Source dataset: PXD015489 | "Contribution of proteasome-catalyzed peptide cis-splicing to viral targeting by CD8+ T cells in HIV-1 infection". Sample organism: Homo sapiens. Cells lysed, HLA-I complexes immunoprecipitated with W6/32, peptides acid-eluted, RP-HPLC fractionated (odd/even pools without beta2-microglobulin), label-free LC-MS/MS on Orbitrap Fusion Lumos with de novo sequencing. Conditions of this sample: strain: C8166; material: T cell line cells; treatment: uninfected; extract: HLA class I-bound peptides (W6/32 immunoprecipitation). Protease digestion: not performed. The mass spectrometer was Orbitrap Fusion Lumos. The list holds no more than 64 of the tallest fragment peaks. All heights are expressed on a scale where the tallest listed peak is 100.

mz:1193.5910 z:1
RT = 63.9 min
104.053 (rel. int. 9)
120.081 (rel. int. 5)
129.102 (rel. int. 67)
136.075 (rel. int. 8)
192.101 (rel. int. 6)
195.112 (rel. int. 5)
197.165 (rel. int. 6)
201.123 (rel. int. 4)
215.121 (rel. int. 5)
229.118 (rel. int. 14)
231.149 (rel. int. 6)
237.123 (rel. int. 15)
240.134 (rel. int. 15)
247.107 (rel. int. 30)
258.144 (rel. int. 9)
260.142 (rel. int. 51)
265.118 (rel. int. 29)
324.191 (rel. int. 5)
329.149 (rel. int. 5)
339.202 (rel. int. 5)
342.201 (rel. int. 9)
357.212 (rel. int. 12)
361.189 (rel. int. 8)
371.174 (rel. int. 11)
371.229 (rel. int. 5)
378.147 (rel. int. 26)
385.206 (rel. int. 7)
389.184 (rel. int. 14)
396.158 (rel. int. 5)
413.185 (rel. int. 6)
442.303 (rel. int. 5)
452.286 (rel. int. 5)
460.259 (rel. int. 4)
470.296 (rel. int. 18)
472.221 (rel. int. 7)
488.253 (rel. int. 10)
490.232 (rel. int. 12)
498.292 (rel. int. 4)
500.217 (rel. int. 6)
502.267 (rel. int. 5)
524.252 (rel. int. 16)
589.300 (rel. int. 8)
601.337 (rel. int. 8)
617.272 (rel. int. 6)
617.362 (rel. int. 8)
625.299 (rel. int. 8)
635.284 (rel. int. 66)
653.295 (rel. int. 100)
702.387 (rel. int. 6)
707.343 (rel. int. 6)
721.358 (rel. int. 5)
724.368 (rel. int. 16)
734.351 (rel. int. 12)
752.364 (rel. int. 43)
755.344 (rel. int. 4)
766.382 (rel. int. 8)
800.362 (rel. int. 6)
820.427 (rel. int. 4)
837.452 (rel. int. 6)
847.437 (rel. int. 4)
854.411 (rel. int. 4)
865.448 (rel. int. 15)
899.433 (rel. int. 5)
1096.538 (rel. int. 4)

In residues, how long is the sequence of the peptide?
Number of residues: 9.

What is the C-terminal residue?
Tyrosine [Y].

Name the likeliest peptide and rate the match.
YTMKEVLFY (prob. 99%)

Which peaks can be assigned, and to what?
104.053 M immonium | 120.081 F immonium | 136.075 Y immonium | 237.123 a2 | 265.118 b2 | 324.191 int. EVL-H2O | 329.149 y2 | 339.202 int. KEV-H2O | 342.201 int. EVL | 357.212 int. KEV | 361.189 int. TMK | 371.174 int. MKE-H2O | 389.184 int. MKE | 396.158 b3 | 470.296 int. KEVL | 488.253 int. MKEV | 490.232 int. TMKE | 524.252 b4 | 625.299 a5 | 635.284 b5-H2O | 653.295 b5 | 724.368 a6 | 734.351 b6-H2O | 752.364 b6 | 837.452 a7 | 847.437 b7-H2O | 865.448 b7

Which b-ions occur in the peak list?
b2, b3, b4, b5, b6 and b7.